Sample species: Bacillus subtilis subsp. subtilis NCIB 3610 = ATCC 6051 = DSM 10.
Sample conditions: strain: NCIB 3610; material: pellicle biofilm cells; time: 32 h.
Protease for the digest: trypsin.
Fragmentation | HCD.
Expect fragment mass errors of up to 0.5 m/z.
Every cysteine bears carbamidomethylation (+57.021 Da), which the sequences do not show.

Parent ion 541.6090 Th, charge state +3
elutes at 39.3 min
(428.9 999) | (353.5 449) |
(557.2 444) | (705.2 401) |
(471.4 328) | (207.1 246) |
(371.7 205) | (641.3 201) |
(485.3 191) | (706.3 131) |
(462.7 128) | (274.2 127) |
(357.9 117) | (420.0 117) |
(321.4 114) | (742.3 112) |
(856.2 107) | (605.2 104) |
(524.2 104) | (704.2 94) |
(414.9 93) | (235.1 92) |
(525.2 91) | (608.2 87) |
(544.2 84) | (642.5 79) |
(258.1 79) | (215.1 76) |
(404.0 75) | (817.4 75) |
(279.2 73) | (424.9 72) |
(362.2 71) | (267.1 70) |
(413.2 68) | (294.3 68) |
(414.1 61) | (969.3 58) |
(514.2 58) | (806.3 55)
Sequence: AYGAELVLTPGAEGM[+15.9949]K (prob. 90%)
Formula: C71H115N17O24S
Error: +1.9 ppm
Backbone bonds with an ion: 6 of 15
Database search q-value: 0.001
Organism: Bacillus subtilis
Neutral mass: 1621.805 Da
Residues the ladder does not order: A1-Y2, G3-L6, G11-K16
Fragment assignments: a2 = 207.1; b2 = 235.1; y7^2+ = 353.5; y11-H2O^2+ = 557.2; b6 = 605.2; y6 = 608.2; b7 = 704.2; y7 = 705.2; y7 isotope = 706.3; y8 = 806.3; b8 = 817.4